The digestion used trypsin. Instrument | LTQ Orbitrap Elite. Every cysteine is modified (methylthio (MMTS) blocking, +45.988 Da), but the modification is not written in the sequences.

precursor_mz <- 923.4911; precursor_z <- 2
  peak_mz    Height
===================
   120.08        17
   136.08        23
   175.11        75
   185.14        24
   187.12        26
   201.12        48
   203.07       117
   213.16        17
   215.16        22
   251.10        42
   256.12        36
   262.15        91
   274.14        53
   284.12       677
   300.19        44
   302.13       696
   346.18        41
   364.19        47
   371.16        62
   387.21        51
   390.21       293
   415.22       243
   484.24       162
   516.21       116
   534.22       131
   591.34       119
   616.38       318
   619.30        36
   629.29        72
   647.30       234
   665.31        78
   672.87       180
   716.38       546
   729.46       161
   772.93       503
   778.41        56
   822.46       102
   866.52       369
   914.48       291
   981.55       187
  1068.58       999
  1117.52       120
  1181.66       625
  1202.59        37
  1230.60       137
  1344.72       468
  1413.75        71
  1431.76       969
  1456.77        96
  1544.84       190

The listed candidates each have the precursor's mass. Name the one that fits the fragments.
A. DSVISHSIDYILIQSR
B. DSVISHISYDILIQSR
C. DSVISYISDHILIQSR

Choice C (DSVISYISDHILIQSR).

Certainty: secure
Peaks accounted for:
- y2, 262.15
- y3, 390.21
- y5, 616.38
- y6, 729.46
- y7, 866.52
- y8, 981.55
- y9, 1068.58
- y10, 1181.66
- y10++, 591.34
- y11, 1344.72
- y11++, 672.87
- y12, 1431.76
- y12++, 716.38
- y13, 1544.84
- y13++, 772.93
- y14++, 822.46
- b2, 203.07
- b3, 302.13
- b4, 415.22
- b6, 665.31
- b10, 1117.52
- b11, 1230.60
- b13, 1456.77
- y12-H2O, 1413.75
- b3-H2O, 284.12
- b5-H2O, 484.24
- b6-H2O, 647.30
- a3, 274.14
- p-H2O++, 914.48
- internal-IS, 201.12
- internal-VI, 213.16
- internal-SVI, 300.19
- internal-ISY-H2O, 346.18
- internal-ISY, 364.19
- imm. Y, 136.08